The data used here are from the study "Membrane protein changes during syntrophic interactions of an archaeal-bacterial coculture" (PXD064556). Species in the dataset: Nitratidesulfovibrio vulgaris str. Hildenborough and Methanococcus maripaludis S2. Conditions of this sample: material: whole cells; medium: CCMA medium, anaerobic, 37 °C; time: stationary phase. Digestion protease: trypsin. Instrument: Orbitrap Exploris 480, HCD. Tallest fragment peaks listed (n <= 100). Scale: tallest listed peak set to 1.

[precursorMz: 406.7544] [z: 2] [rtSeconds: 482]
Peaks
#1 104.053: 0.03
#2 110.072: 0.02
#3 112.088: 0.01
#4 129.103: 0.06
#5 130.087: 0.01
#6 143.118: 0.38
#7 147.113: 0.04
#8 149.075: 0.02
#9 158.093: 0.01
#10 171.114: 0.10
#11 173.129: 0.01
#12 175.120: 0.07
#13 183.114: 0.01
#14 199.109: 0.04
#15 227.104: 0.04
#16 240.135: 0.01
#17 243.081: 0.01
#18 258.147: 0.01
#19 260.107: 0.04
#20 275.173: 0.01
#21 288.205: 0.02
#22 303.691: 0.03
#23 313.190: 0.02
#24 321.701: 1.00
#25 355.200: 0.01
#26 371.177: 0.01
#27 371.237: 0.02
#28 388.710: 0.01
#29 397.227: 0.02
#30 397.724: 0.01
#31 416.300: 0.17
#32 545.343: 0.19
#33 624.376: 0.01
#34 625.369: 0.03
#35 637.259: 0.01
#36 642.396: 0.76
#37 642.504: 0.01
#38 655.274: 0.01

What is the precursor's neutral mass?
811.494 Da, the result of (m/z minus 1.00728) times 2.

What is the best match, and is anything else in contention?
AVPEKIR, 99%

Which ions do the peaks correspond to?
321.701,y_5 2+
642.396,y_5
143.118,a_2
545.343,y_4
416.300,y_3
171.114,b_2
175.120,y_1
199.109,internal PE-CO
227.104,internal PE
625.369,y_5-NH3
371.237,y_6 2+
288.205,y_2
313.190,y_5-NH3 2+
355.200,internal PEK
258.147,internal EK
240.135,internal EK-H2O
158.093,y_1-NH3
112.088,immonium R-NH3

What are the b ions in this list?
b2.